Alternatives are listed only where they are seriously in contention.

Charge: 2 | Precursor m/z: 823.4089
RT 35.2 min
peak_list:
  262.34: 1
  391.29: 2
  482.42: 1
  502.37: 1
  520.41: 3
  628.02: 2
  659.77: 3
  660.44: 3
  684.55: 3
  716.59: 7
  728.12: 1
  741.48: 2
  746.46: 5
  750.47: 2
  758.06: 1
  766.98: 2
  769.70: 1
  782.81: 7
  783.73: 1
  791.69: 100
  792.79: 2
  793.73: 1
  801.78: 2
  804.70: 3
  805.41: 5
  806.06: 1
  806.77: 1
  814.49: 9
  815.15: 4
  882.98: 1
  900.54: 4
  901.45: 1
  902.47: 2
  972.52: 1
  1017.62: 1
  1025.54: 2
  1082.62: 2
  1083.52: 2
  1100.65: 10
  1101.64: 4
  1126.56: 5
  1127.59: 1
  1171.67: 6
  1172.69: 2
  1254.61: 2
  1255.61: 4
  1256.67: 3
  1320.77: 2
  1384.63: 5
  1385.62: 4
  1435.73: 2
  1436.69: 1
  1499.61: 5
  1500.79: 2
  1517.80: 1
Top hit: LTIM[Oxidation]APTRPEEEDK
Confidence: very high
Next best: n/a
Chemical formula: C69H116N18O26S
Monoisotopic mass: 1644.8029 Da
Error: +0.2 ppm
Explained intensity: 31%
Cleavages seen: 8 of 13
Taxon: Magallana gigas
Fragment annotation:
520.41 → y4
746.46 → y6
1100.65 → y9
1171.67 → y10
659.77 → y11++
900.54 → b8
1126.56 → b10
1255.61 → b11
1384.63 → b12
1499.61 → b13
1082.62 → y9-H2O
814.49 → precursor-H2O++
901.45 → b8 M+1
1101.64 → y9 M+1
1127.59 → b10 M+1
1172.69 → y10 M+1
1256.67 → b11 M+1
1385.62 → b12 M+1
1500.79 → b13 M+1

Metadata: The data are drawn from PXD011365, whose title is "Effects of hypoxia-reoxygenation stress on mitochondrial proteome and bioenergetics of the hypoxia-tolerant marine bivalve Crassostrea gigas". Taxonomy: Magallana gigas. Conditions of this sample: material: gill mitochondria. The digest was prepared with trypsin. Frag. method: CID. Low-resolution MS/MS; allow 0.5 m/z on fragment masses.